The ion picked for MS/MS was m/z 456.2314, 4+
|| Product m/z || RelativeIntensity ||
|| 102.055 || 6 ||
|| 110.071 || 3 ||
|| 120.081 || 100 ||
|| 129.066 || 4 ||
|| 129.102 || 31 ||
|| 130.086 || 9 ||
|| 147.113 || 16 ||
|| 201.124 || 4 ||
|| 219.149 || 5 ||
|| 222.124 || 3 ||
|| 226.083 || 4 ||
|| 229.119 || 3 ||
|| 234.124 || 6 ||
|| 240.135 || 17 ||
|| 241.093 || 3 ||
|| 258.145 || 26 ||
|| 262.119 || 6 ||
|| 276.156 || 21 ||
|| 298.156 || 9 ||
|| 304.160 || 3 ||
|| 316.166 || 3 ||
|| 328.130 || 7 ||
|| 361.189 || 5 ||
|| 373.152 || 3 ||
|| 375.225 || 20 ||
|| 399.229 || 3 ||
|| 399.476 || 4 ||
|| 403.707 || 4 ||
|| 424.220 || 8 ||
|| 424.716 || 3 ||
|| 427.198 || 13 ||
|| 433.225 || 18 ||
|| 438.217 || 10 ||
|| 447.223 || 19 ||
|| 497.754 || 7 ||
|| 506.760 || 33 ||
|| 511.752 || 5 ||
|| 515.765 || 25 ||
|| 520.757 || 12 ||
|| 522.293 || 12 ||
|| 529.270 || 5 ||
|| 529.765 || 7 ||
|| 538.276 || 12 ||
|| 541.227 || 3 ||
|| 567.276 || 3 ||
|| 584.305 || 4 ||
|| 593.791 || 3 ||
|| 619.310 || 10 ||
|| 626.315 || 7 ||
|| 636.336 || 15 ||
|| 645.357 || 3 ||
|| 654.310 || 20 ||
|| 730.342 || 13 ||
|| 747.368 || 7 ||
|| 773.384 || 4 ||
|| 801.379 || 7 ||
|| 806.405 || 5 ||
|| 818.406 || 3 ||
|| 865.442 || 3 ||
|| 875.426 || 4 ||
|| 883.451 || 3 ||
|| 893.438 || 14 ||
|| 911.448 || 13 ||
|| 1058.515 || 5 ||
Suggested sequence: unknown
Precursor neutral mass: 1820.896 Da

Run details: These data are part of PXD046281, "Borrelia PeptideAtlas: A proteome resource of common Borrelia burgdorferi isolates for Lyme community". Sample from Borreliella burgdorferi. Sample details: run type: fraction series; strain: B31-5A4; extract: total proteome, high pH reversed-phase fractionation; fraction: fraction 1.